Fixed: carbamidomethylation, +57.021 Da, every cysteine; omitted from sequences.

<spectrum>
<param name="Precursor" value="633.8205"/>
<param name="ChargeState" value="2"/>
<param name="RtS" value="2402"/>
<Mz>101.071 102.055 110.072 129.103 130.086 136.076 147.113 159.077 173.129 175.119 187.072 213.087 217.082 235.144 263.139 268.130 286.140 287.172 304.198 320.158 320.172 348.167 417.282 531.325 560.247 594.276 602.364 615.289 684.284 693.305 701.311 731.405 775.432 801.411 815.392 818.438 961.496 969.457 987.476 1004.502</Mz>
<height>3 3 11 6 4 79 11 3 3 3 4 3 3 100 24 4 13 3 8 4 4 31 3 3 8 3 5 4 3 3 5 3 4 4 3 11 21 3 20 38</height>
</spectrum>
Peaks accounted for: 102.055 imm. E; 129.103 y1-H2O; 130.086 y1-NH3; 136.076 imm. Y; 147.113 y1; 159.077 GE-CO internal; 187.072 GE internal; 217.082 ES internal; 235.144 a2; 263.139 b2; 268.130 VGE-H2O internal; 286.140 VGE internal; 287.172 y2-NH3; 304.198 y2; 320.158 b3; 417.282 y3; 531.325 y4; 602.364 y5; 731.405 y6; 801.411 y7-NH3; 818.438 y7; 987.476 y9-NH3; 1004.502 y9
First choice: YVGESEANIR[Deamidated]K, probability 0.95
Modified residues: citrullination on R10
Calculated mass: 1265.6252 Da
Mass error: +1.0 ppm
Matched intensity: 76%
Protein match: Vesicle-fusing ATPase (NSF, P46459)
Residues: 294-304
Order taken from the database: Y1-V2

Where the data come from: Derived from Homo sapiens. Sample conditions: material: saliva; clinical group: healthy; fraction: 3. Cleavage enzyme: trypsin. For these spectra the fragmentation method was HCD.